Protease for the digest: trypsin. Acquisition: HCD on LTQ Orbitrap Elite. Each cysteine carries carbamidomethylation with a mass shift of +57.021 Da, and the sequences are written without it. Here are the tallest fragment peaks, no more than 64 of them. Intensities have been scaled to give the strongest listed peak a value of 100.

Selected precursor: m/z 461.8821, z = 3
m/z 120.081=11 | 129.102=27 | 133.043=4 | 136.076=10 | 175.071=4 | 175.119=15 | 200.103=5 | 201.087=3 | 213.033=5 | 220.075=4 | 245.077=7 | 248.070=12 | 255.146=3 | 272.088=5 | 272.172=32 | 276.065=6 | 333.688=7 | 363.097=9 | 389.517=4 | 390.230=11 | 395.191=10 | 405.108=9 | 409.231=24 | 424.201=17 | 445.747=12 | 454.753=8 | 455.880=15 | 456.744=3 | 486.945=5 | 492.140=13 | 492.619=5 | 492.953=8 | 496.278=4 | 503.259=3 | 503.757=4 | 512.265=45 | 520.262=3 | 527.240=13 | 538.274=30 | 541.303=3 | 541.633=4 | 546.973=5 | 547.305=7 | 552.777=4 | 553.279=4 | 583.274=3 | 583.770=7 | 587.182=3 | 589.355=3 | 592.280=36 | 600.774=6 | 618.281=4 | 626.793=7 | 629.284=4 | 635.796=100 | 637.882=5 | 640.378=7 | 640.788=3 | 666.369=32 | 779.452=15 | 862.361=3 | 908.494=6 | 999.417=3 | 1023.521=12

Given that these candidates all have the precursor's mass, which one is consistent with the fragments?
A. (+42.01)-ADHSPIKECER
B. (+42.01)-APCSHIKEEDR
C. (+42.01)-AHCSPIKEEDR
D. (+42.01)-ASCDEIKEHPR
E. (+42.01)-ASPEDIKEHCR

The answer is D, (+42.01)-ASCDEIKEHPR. Tally of matched b and y ions: 2 for A, 2 for B, 2 for C, 15 for D and 4 for E.

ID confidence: confident
Peak identities:
ion	m/z
y10++	635.796
y8++	512.265
y9++	592.280
y5	666.369
y2	272.172
y4	538.274
y3	409.231
y10+++	424.201
precursor-H2O+++	455.880
y1	175.119
y6	779.452
internal SCDE	492.140
internal SC	248.070
y8	1023.521
y7-H2O++	445.747
y6++	390.230
y9+++	395.191
internal SCD	363.097
internal CDE	405.108
y7++	454.753
y5++	333.688
y9-NH3++	583.770
y10-H2O++	626.793
internal DE	245.077
y7	908.494
internal CD	276.065
imm C(cam)	133.043
y8-NH3++	503.757
internal SC-CO	220.075
y2-NH3	255.146
b5-H2O	587.182
y9-H2O++	583.274
y8-H2O++	503.259
b2	201.087
y4-H2O	520.262